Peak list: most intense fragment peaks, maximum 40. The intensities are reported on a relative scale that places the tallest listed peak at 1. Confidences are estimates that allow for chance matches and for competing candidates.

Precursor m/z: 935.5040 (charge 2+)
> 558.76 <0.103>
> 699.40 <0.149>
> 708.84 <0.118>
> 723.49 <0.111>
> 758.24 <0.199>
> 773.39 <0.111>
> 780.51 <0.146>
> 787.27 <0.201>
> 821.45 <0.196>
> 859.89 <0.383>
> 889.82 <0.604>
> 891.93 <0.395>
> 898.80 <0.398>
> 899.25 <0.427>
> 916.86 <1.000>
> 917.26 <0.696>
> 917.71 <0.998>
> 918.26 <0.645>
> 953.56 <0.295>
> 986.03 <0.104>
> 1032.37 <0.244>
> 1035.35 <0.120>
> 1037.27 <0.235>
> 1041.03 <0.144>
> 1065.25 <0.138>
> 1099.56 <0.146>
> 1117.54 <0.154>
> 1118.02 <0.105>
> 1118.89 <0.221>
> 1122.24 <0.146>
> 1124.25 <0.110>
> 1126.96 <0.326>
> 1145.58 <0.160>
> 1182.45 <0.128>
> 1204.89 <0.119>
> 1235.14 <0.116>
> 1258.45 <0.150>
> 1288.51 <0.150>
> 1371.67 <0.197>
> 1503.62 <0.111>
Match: DNLGVLLIEFFELYGK - highly likely
Molecular formula: C90H136N18O25; Calculated monoisotopic mass: 1868.9924 Da; Matched intensity: 10%; Protein match: Poly(A) RNA polymerase protein 2 (PAP2, P53632); Location: 370-385; Neutral mass: 1868.993 Da; Residues the ladder does not order: D1-V5, E9-L13, Y14-K16
Fragment assignments: {"1032.37": "y8", "1371.67": "y11", "821.45": "b8-NH3 or y14++", "1145.58": "y9", "1258.45": "y10", "1503.62": "b13"}

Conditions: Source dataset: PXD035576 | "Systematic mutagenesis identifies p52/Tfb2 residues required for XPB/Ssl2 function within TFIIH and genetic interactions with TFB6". The sample under study is from Saccharomyces cerevisiae. The sample was digested using trypsin. Instrument | Orbitrap Eclipse. Fragment tolerance: 0.5 m/z.